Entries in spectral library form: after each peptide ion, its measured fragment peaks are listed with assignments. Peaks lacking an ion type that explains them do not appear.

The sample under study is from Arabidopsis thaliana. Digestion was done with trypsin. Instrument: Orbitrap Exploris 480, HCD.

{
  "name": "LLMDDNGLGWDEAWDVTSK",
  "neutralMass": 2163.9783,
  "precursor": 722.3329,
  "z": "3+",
  "data": [[129.103, 353, "y(1)-H2O+"], [159.092, 999, "y(3)-H2O++"], [199.181, 282, "a(2)+"], [227.176, 196, "b(2)+"], [234.146, 229, "y(2)+"], [245.079, 214, "int. DE"], [335.195, 200, "y(3)+"], [434.263, 147, "y(4)+"], [549.288, 288, "y(5)+"], [735.370, 393, "y(6)+"], [806.412, 345, "y(7)+"], [1050.476, 454, "y(9)+"], [1293.571, 213, "y(11)+"]]
}
Assignment confidence: very strong

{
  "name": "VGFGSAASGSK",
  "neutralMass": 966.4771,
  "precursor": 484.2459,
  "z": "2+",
  "data": [[120.081, 999, "immonium F"], [129.103, 134, "a(2)+"], [130.087, 21, "y(1)-NH3+"], [147.113, 29, "y(1)+"], [157.098, 195, "b(2)+"], [159.077, 18, "int. SA"], [177.103, 139, "int. GF-CO"], [198.088, 19, "int. GSA-H2O"], [205.098, 111, "int. GF"], [216.099, 19, "int. GSA"], [216.135, 10, "y(2)-H2O+"], [234.146, 29, "y(2)+"], [262.120, 25, "int. GFG"], [274.120, 13, "int. FGS-H2O"], [287.136, 13, "int. GSAA"], [291.167, 88, "y(3)+"], [292.130, 13, "int. FGS"], [304.166, 17, "b(3)+"], [323.662, 14, "y(8)-H2O++"], [360.188, 24, "y(4)-H2O+"], [378.199, 199, "y(4)+"], [397.196, 36, "y(9)-H2O++"], [406.204, 42, "y(9)++"], [425.707, 39, "y(10)-H2O++"], [431.225, 11, "y(5)-H2O+"], [449.237, 143, "y(5)+"], [475.240, 22, "parent-H2O++"], [502.263, 14, "y(6)-H2O+"], [520.274, 138, "y(6)+"], [589.297, 23, "y(7)-H2O+"], [607.306, 245, "y(7)+"], [646.317, 85, "y(8)-H2O+"], [664.328, 784, "y(8)+"], [793.387, 19, "y(9)-H2O+"], [811.396, 229, "y(9)+"], [850.407, 62, "y(10)-H2O+"], [868.418, 683, "y(10)+"]]
}
Assignment confidence: very strong

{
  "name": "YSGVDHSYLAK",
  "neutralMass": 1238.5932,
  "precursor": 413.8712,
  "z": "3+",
  "data": [[129.103, 193, "y(1)-H2O+"], [130.087, 123, "y(1)-NH3+"], [136.076, 999, "immonium Y"], [145.061, 19, "int. SG"], [147.113, 148, "y(1)+"], [157.098, 15, "int. GV"], [200.140, 18, "y(2)-H2O+"], [218.150, 105, "y(2)+"], [223.108, 109, "a(2)+"], [225.099, 15, "int. HS"], [244.130, 17, "int. SGV"], [251.103, 32, "b(2)+"], [253.094, 28, "int. DH"], [331.234, 25, "y(3)+"], [359.157, 13, "int. SGVD"], [359.699, 34, "y(6)++"], [408.207, 18, "y(7)-H2O++"], [409.183, 13, "int. GVDH"], [417.212, 53, "y(7)++"], [466.747, 20, "y(8)++"], [486.252, 14, "y(9)-H2O++"], [494.299, 22, "y(4)+"], [495.257, 78, "y(9)++"], [501.247, 11, "int. HSYL"], [503.191, 17, "int. DHSY"], [529.768, 22, "y(10)-H2O++"], [538.774, 112, "y(10)++"], [581.331, 67, "y(5)+"], [641.268, 14, "b(6)-H2O+"], [659.279, 22, "b(6)+"], [718.319, 11, "a(7)+"], [718.392, 46, "y(6)+"], [728.300, 46, "b(7)-H2O+"], [746.313, 52, "b(7)+"], [815.403, 12, "y(7)-H2O+"], [833.418, 78, "y(7)+"]]
}
Assignment confidence: very strong

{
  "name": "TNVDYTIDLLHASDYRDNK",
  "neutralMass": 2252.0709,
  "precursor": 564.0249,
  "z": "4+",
  "data": [[129.102, 154, "y(1)-H2O+"], [136.076, 766, "immonium Y"], [147.113, 67, "y(1)+"], [186.124, 189, "int. NV-CO"], [187.108, 129, "int. VD-CO"], [187.144, 270, "int. TI-CO"], [188.103, 102, "a(2)+"], [198.088, 89, "b(2)-H2O+"], [199.072, 103, "b(2)-NH3+"], [201.124, 57, "int. ID-CO"], [209.104, 75, "int. HA"], [214.119, 56, "int. NV"], [215.103, 123, "int. VD"], [215.139, 62, "int. TI"], [216.098, 999, "b(2)+"], [229.119, 103, "int. ID"], [237.124, 133, "int. YT-CO"], [251.103, 603, "int. DY-CO"], [261.156, 234, "y(2)+"], [265.119, 84, "int. YT"], [279.098, 135, "int. DY"], [315.167, 67, "b(3)+"], [330.167, 152, "int. TID"], [342.203, 69, "int. IDL"], [348.178, 321, "y(5)++"], [362.135, 83, "int. DYT-H2O"], [380.145, 81, "int. DYT"], [411.163, 57, "int. HASD"], [413.167, 112, "b(4)-NH3+"], [430.194, 59, "b(4)+"], [435.199, 95, "int. DYR"], [443.251, 89, "int. TIDL"], [479.262, 61, "int. DLLH"], [544.249, 56, "y(9)-H2O++"], [544.747, 56, "y(9)-NH3++"], [553.255, 456, "y(9)++"], [609.798, 162, "y(10)++"], [666.339, 178, "y(11)++"], [695.348, 317, "y(5)+"], [715.344, 62, "y(12)-NH3++"], [723.853, 487, "y(12)++"], [780.396, 385, "y(13)++"], [830.919, 506, "y(14)++"], [897.407, 276, "y(7)+"], [912.451, 169, "y(15)++"], [968.444, 480, "y(8)+"], [969.964, 155, "y(16)++"], [970.464, 214, "y(16)++ M+1"], [1105.503, 422, "y(9)+"], [1218.589, 97, "y(10)+"], [1446.701, 57, "y(12)+"]]
}
Assignment confidence: very strong